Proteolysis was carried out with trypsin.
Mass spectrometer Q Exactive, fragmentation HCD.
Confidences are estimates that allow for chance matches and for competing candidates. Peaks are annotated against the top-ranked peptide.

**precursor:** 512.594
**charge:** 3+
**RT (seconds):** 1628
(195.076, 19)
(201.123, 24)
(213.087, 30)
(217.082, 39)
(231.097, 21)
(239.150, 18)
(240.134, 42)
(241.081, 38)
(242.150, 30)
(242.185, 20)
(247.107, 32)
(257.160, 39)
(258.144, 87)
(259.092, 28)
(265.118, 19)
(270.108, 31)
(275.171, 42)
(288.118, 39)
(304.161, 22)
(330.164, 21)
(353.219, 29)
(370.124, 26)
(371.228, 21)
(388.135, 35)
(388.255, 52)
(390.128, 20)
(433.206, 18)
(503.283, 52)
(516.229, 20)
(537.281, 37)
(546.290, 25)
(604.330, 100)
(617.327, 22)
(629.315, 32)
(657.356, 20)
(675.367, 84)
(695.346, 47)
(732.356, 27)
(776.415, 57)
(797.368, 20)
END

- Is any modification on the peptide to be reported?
  Negative.

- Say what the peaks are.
  y2 275.171, y3 388.255, y4 503.283, y5 604.330, y6 675.367, y7 776.415, b2 242.185, b3 371.228, b5 629.315, y2-H2O 257.160, y2-NH3 258.144, y6-H2O 657.356, b3-H2O 353.219, int. TD 217.082, int. EE-CO 231.097, int. EE-H2O 241.081, int. LQ 242.150, int. EE 259.092, int. ATD-H2O 270.108, int. ATD 288.118, int. TDL 330.164, int. EEE-H2O 370.124, int. EEE 388.135, int. KEEE 516.229

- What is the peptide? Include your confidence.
  LKEEEMTATDLQK (confidence 99%)

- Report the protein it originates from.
  Coiled-coil domain-containing protein 39 (LMXM_30_0230, E9B1H3), residues 358 to 370.

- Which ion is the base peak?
  The peak at m/z 604.330 is assigned to y5, which represents the last 5 residues (TDLQK), charge 1+.